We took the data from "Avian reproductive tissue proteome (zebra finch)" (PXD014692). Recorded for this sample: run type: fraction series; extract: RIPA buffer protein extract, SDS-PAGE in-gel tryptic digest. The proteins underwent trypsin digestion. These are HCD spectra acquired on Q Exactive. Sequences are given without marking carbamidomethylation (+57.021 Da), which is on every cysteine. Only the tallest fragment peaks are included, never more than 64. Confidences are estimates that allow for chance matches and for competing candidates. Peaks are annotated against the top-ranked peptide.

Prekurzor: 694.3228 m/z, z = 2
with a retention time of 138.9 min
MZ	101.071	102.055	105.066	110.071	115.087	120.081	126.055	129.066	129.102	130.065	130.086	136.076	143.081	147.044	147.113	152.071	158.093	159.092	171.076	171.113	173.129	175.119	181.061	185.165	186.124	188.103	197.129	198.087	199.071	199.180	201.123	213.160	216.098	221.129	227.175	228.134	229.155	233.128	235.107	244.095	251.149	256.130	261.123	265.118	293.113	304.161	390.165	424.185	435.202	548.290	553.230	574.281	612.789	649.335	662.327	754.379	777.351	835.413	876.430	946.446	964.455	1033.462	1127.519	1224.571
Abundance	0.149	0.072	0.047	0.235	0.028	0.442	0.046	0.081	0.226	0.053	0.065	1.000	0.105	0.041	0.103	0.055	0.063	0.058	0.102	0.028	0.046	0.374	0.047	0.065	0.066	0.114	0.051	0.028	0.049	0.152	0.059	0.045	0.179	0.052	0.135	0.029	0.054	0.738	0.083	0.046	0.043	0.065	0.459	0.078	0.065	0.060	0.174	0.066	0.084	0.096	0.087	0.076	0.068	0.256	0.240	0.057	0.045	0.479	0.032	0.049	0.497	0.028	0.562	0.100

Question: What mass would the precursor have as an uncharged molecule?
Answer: Taking the proton mass 1.00728 off the m/z and then multiplying by 2 gives 1386.631 Da.

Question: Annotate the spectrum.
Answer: 175.119 (y1); 304.161 (y2); 435.202 (y3); 548.290 (y4); 649.335 (y5); 835.413 (y6); 964.455 (y7); 1127.519 (y8); 1224.571 (y9); 612.789 (y9++); 261.123 (b2); 424.185 (b3); 553.230 (b4); 158.093 (y1-NH3); 946.446 (y7-H2O); 233.128 (a2); 265.118 (internal YE-CO); 293.113 (internal YE); 390.165 (internal PYE); 102.055 (immonium E); 136.076 (immonium Y); 159.092 (immonium W)

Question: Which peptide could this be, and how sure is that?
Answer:
#1 YPYEWTLMER: high, 99%

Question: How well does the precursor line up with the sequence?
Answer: Against the calculated m/z of 694.3212, the error is +2.3 ppm.